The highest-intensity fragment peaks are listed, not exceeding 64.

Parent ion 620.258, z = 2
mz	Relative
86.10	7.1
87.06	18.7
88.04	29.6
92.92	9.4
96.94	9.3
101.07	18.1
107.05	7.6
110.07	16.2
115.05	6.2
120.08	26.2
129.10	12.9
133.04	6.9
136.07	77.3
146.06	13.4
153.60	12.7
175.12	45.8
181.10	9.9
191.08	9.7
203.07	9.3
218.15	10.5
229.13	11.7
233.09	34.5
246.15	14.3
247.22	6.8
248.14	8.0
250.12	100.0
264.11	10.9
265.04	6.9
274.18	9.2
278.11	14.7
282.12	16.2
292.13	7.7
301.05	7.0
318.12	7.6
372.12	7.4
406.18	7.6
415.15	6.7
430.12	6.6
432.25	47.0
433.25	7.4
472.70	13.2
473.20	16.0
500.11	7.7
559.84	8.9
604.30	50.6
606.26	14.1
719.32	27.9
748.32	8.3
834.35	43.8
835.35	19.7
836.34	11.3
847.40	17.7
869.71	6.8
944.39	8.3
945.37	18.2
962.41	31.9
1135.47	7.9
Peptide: NYQDDGDSVAR (0.90)
PTMs: none
Chemical formula: C49H74N16O22
Source protein: succinate dehydrogenase (sdhA, A0A0K2GJI6)
Position in protein: 85-95
Peak assignments: 87.06 = a1; 88.04 = D immonium; 101.07 = Q immonium; 136.07 = Y immonium; 175.12 = y1; 203.07 = internal DS; 229.13 = y2-NH3; 246.15 = y2; 250.12 = a2; 278.11 = b2; 292.13 = internal YQ; 406.18 = b3; 432.25 = y4; 472.70 = y9-H2O²⁺; 473.20 = y9-NH3²⁺; 604.30 = y6; 719.32 = y7; 834.35 = y8; 944.39 = y9-H2O; 945.37 = y9-NH3; 962.41 = y9

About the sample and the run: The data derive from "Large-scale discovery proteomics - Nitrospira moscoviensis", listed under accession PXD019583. Sample organism: Nitrospira moscoviensis. The peptides result from digestion with trypsin. Spectra were acquired on Q Exactive.